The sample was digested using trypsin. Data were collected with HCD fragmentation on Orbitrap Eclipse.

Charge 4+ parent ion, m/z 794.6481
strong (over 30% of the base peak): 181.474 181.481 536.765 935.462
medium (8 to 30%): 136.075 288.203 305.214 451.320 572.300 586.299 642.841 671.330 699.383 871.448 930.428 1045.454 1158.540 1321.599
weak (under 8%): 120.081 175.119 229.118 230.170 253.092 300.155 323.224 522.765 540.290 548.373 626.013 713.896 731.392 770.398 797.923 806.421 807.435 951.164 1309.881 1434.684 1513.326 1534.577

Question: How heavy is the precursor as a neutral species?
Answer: 3174.563 Da [(m/z − 1.00728) × 4].

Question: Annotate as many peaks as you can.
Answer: {"136.075": "imm Y", "175.119": "y1", "229.118": "int. LD", "253.092": "int. HD", "288.203": "y2", "300.155": "int. GEL", "305.214": "cleaved tag", "536.765": "b7^2", "540.290": "y4", "586.299": "b8^2", "642.841": "b9^2", "671.330": "y5", "699.383": "b10^2", "731.392": "b4-18", "770.398": "y6", "797.923": "b13-18^2", "806.421": "b5", "871.448": "b14^2", "930.428": "y7", "935.462": "b6", "1045.454": "y8", "1158.540": "y9", "1321.599": "y10", "1434.684": "y11"}

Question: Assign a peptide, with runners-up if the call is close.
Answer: (+304.21)-VEESGEHVILGTGELYLDC(+57.02)VMHDLR
Confidence in the match: 99%
Competing matches: none close

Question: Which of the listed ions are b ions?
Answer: b5, b6, b7, b8, b9, b10 and b14.

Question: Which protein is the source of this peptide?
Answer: 116 kDa U5 small nuclear ribonucleoprotein component (EFTUD2, Q15029, Homo sapiens), residues 621 to 645 (shared; other genes: 1).

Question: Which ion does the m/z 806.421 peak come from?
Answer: m/z: 806.421 | Ion: b5 | Description: the first 5 residues (VEESG), charge 1+

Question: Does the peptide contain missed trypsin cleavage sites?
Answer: None.